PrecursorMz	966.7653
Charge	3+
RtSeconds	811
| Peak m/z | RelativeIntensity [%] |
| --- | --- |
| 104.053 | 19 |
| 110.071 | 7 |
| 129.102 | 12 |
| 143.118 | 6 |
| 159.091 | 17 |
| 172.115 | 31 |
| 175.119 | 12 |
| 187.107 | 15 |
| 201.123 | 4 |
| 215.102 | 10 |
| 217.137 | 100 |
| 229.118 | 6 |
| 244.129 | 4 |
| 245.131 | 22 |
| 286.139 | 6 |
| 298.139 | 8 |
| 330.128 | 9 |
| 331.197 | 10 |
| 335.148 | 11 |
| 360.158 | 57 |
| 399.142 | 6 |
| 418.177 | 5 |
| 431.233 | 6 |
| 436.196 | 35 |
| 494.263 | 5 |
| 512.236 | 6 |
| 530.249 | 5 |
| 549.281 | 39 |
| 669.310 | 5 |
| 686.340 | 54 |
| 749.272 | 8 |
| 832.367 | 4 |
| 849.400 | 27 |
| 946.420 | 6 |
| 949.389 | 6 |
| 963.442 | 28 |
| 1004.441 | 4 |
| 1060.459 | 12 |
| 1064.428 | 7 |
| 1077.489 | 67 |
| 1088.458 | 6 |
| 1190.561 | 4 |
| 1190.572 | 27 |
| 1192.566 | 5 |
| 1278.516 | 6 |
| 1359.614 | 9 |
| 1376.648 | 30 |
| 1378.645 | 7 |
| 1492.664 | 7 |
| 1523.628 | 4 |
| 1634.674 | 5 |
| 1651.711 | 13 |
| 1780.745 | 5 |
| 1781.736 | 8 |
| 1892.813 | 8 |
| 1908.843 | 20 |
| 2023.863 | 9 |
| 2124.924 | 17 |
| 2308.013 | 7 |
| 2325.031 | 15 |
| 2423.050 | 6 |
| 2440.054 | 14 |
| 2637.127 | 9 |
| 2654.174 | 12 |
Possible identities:
1) MIDVDSLTDKEC(cam)DWLNNYHLTC(cam)R: very high
PTMs: carbamidomethylation on C12 and carbamidomethylation on C22
Molecular formula: C122H188N34O42S3
Precursor error: -1.4 ppm
Matched intensity: 82%
Bond coverage: 19 of 22
Fragment ions:
a2 217.137
y8 1077.489
b3 360.158
y5 686.340
y4 549.281
y3 436.196
y10 1376.648
y7 963.442
y9 1190.572
y6 849.400
b2 245.131
y14 1908.843
immonium M 104.053
immonium W 159.091
y16 2124.924
y18 2325.031
internal-DV-CO 187.107
y19 2440.054
y12 1651.711
y21 2654.174
y8-NH3 1060.459
y1 175.119
y2 335.148
internal-DV 215.102
internal-DVD 330.128
y15 2023.863
y21-NH3 2637.127
y10-NH3 1359.614
y13 iso1 1781.736
immonium H 110.071
y18-NH3 2308.013
y19-NH3 2423.050
y7-NH3 946.420
internal-ID 229.118
y13 1780.745
y12-NH3 1634.674
y5-NH3 669.310
internal-KEC(cam) 418.177
y6-NH3 832.367
internal-SL 201.123
internal-DK 244.129

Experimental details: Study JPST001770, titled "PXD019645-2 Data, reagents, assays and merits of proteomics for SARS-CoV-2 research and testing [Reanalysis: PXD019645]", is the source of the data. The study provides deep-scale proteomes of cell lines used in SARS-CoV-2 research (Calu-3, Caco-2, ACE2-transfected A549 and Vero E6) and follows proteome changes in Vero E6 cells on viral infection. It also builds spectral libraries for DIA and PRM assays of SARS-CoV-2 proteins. Enzymatic digestion was performed using trypsin. Mass spectrometer used: Orbitrap Fusion Lumos.